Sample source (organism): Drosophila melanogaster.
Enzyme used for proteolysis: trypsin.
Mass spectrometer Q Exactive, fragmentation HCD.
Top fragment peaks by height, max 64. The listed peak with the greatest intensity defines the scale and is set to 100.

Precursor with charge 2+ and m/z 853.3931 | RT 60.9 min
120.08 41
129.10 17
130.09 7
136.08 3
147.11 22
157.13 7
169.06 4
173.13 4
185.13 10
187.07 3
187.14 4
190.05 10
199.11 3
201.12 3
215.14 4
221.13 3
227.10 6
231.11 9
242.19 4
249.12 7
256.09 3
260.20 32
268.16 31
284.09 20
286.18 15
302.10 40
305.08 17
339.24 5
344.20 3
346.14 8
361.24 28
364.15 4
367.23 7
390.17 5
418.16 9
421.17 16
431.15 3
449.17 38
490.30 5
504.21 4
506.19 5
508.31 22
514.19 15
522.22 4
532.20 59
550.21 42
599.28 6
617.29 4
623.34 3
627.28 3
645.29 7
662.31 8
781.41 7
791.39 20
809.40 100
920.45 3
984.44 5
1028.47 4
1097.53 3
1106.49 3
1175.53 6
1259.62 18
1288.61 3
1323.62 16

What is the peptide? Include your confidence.
1. [+42.0106]-M[+15.9949]DLIFSQDVHDAEK (very high)

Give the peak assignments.
120.08 -> immonium F, 129.10 -> y1-H2O, 130.09 -> y1-NH3, 147.11 -> y1, 190.05 -> b1, 305.08 -> b2, 390.17 -> a3, 418.16 -> b3, 599.28 -> y5, 1028.47 -> y9, 1175.53 -> y10, 1288.61 -> y11

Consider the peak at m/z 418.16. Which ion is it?
The peak at m/z 418.16 comes from b3, that is, the first 3 residues (MDL), charge 1+.